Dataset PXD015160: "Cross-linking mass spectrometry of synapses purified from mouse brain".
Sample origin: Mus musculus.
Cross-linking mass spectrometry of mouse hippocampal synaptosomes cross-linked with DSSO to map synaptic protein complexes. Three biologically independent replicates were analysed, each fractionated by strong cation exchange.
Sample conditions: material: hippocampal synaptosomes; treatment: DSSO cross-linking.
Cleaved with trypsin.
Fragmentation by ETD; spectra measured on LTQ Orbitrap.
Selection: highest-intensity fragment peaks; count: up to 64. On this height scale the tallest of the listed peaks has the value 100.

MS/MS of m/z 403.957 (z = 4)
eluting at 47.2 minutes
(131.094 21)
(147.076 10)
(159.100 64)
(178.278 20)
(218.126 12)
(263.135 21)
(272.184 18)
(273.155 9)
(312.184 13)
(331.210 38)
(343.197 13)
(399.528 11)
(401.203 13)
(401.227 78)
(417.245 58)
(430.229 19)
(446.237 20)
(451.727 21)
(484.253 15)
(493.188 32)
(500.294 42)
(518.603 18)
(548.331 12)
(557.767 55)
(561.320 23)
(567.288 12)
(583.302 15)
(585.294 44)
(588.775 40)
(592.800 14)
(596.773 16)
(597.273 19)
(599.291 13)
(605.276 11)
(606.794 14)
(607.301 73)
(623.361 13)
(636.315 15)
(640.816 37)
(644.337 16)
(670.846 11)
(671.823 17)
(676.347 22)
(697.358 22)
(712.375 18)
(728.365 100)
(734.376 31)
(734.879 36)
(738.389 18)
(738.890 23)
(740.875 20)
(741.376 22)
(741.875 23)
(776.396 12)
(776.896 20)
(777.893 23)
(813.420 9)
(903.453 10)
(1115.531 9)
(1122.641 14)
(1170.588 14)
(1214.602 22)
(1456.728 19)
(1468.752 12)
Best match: EVPSHHPTDPVELR (confidence 99%)
Formula: C70H109N21O23
Explained intensity: 48%
Source protein: Receptor-type tyrosine-protein phosphatase delta (Ptprd, Q64487)
Position in protein: 1309-1322
Measured neutral mass: 1611.799 Da
Peak annotations:
ion	m/z
c1	147.076
z1	159.100
z2	272.184
c3	343.197
c7 2+	401.203
z3	401.227
y3	417.245
c4	430.229
c8 2+	451.727
z4	500.294
c10 2+	557.767
c5	567.288
z10 2+	592.800
c11 2+	607.301
z11 2+	636.315
c12 2+	671.823
z6	712.375
c13 2+	728.365
z13 2+	734.376
z13 2+ isotope	734.879
z7	813.420
z13+H	1468.752